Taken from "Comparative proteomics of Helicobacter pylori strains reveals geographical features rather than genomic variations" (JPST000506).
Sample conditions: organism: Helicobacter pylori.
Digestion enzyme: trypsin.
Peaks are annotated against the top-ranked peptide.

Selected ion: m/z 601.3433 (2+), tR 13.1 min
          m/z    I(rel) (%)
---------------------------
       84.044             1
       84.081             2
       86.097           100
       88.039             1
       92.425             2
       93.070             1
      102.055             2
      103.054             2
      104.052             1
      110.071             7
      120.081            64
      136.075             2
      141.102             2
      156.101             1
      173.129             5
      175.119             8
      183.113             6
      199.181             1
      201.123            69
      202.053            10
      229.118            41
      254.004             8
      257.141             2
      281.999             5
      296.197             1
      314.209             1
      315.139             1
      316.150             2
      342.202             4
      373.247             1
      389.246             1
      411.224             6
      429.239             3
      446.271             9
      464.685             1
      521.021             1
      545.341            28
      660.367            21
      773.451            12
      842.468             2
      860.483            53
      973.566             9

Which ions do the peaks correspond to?
175.12 → y1
446.27 → y4
545.34 → y5
660.37 → y6
773.45 → y7
860.48 → y8
973.57 → y9
229.12 → b2
342.20 → b3
429.24 → b4
842.47 → y8-H2O
411.22 → b4-H2O
88.04 → a1
201.12 → a2
314.21 → a3
316.15 → int SLD
86.10 → imm(L/I)

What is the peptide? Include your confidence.
DLISLDVGTIR
Confidence: 99%

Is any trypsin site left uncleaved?
The peptide contains none.